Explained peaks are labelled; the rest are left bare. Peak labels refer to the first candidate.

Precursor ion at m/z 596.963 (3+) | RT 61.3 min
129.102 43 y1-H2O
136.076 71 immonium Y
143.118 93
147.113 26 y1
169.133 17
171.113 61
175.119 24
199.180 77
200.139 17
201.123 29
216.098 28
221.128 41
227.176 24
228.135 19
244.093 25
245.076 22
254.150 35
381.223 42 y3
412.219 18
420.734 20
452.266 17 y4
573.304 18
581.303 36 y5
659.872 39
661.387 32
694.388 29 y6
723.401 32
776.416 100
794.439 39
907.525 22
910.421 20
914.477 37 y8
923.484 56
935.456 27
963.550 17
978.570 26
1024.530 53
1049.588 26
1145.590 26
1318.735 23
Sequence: IQDEIEFGYIEAPHK (90%)
Modifications: none | Formula: C82H121N19O26 | Explained intensity: 21% | Species: Homo sapiens | Specificity: one end was not made by the enzyme

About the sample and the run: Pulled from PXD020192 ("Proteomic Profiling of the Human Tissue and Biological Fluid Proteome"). Sample source (organism): Homo sapiens. The proteins were cleaved with trypsin. The measurements used Q Exactive HF as the mass spectrometer and HCD for fragmentation.